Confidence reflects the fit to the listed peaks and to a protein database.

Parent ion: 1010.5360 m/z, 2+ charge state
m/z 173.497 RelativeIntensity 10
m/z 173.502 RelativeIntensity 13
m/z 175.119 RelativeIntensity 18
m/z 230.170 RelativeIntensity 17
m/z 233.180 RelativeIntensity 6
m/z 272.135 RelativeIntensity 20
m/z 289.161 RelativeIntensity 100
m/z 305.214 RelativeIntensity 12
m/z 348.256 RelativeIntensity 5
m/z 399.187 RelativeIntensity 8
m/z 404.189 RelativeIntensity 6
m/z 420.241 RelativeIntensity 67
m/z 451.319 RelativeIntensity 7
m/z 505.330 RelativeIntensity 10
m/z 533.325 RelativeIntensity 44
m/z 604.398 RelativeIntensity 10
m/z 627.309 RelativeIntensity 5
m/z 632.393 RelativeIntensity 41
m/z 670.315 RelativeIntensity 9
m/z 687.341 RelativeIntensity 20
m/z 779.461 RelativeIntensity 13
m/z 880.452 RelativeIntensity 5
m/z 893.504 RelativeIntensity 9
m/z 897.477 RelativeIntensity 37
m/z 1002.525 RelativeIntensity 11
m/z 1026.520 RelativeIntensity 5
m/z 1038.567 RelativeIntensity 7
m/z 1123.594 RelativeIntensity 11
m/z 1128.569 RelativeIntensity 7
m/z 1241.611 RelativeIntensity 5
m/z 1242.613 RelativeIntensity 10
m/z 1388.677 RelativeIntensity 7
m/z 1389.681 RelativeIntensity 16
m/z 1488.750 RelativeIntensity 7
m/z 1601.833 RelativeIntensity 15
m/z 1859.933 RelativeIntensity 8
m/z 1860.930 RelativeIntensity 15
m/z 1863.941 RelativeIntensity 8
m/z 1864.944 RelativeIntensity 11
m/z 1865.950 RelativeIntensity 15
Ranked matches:
- [TMTpro]-DLVFNTEPLPSVDNR [99%]
Molecular formula: C83[13C]7H143N21[15N]2O29
Theoretical neutral mass: 2019.0598 Da
Precursor mass error: -1.1 ppm
Intensity explained: 70%
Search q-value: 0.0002
Protein: Ubiquitin carboxyl-terminal hydrolase 34 (Usp34, A0A8I5ZVK3)
Location: 704-718
Neutral mass: 2019.057 Da
Residues the ladder does not order: P8-L9, P10-V12
Peak identities:
175.12: y1
272.14: y2-NH3
289.16: y2
305.21: tag ion
399.19: int. PSVD
404.19: y3
420.24: b1
505.33: a2
533.33: b2
604.40: a3
632.39: b3
670.32: y6-NH3
687.34: y6
779.46: b4
880.45: y8-NH3
893.50: b5
897.48: y8
1026.52: y9
1123.59: b7
1241.61: y11
1388.68: y12

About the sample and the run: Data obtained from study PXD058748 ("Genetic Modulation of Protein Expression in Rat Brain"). Material from Rattus norvegicus was analysed. Experimental condition: material: whole brain. Proteins were digested with trypsin. Acquisition details: instrument Orbitrap Fusion, fragmentation HCD.